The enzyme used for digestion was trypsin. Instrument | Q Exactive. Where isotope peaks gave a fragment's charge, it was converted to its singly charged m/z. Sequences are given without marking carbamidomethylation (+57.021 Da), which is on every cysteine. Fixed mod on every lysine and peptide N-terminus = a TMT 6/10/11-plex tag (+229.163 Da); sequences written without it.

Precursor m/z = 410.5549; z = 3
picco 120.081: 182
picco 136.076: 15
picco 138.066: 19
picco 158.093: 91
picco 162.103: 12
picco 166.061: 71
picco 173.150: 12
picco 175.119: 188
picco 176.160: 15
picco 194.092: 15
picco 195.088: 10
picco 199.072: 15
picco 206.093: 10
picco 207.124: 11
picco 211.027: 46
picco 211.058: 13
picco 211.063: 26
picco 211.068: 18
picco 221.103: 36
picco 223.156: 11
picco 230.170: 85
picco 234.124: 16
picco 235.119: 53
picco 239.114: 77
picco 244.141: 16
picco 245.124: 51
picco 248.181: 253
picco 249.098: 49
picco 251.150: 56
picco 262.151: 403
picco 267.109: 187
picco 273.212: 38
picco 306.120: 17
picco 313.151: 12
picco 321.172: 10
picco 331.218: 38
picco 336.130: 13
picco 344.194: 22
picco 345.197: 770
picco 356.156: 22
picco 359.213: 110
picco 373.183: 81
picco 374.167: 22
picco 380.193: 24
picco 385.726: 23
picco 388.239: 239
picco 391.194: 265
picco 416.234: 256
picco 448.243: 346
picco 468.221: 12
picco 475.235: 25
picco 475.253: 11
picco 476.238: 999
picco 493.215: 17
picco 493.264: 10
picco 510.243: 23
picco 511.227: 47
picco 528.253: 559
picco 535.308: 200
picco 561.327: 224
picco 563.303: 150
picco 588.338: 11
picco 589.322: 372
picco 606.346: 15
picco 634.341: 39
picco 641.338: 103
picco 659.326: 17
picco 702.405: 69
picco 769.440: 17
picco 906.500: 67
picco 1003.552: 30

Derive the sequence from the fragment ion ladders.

The precursor is at m/z 410.5549, its charge is 3+, and its neutral mass is 1228.643 Da.

y series, C-terminal end first, starting from the mass of water plus a proton (19.018):
y1 175.119: +156.101 = R
y2 262.151: +87.032 = S
y3 391.194: +129.043 = E
y4 528.253: +137.059 = H
y5 641.338: +113.085 = L/I
Beyond the last y ion, up to the whole peptide (MH+): 588.31 = an open gap

b-ion series, N-terminus onward, starting at 1.007 (a proton):
b1 345.197: +344.190 = D with the terminal +229.16
b2 476.238: +131.041 = M
b3 589.322: +113.084 = L/I
b4 702.405: +113.083 = L/I

It matches DMIIHESR, which is 1228.644 Da by calculation. The mass differences alone cannot distinguish L from I.

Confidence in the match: 99%
Annotation: 476.238 (b2), 345.197 (b1), 528.253 (y4), 262.151 (y2), 589.322 (b3), 448.243 (a2), 391.194 (y3), 561.327 (a3), 175.119 (y1), 267.109 (int(HE)), 641.338 (y5), 158.093 (y1-NH3), 230.170 (cleaved tag), 373.183 (y3-H2O), 239.114 (int(HE-CO)), 702.405 (b4), 251.150 (int(IH)), 245.124 (y2-NH3), 249.098 (int(HE-H2O)), 511.227 (y4-NH3), 380.193 (int(IHE)), 510.243 (y4-H2O), 374.167 (y3-NH3), 244.141 (y2-H2O), 223.156 (int(IH-CO)), 321.172 (y5++)